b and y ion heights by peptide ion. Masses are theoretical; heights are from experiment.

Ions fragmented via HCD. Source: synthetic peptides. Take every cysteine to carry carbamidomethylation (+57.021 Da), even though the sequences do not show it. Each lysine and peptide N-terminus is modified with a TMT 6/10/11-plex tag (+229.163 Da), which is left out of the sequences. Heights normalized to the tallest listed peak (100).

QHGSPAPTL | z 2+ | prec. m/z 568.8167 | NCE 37
132.102 : 4 [y1]
233.150 : 40 [y2]
320.174 : 74 [b4(2+)]
330.202 : 97 [y3]
358.229 : 27 [b1]
368.701 : 27 [b5(2+)]
401.239 : 3 [y4]
404.219 : 63 [b6(2+)]
452.746 : 5 [b7(2+)]
495.288 : 24 [b2]
498.292 : 5 [y5]
503.269 : 2 [b8(2+)]
552.309 : 25 [b3]
639.341 : 82 [b4]
736.394 : 7 [b5]
807.431 : 100 [b6]

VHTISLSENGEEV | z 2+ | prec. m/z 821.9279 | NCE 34
118.086 : 13 [y1]
329.239 : 24 [b1]
466.298 : 39 [b2]
484.292 : 25 [b7(2+)]
548.814 : 35 [b8(2+)]
567.345 : 60 [b3]
605.835 : 40 [b9(2+)]
634.346 : 100 [b10(2+)]
680.429 : 82 [b4]
698.867 : 38 [b11(2+)]
763.388 : 11 [b12(2+)]
767.461 : 61 [b5]
880.545 : 64 [b6]
967.577 : 28 [b7]
1096.620 : 26 [b8]
1210.663 : 12 [b9]

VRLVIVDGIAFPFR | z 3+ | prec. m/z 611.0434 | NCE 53
175.119 : 94 [y1]
210.124 : 3 [y3(2+)]
243.174 : 100 [b2(2+)]
299.716 : 19 [b3(2+)]
322.187 : 12 [y2]
329.239 : 33 [b1]
349.250 : 25 [b4(2+)]
405.792 : 15 [b5(2+)]
419.240 : 38 [y3]
455.326 : 7 [b6(2+)]
485.340 : 18 [b2]
512.839 : 51 [b7(2+)]
541.350 : 41 [b8(2+)]
566.309 : 12 [y4]
598.424 : 10 [b3]
637.346 : 16 [y5]
697.492 : 13 [b4]
750.430 : 2 [y6]
807.451 : 25 [y7]
810.576 : 7 [b5]
909.645 : 3 [b6]
922.478 : 5 [y8]
1021.547 : 3 [y9]
1024.672 : 17 [b7]
1081.693 : 13 [b8]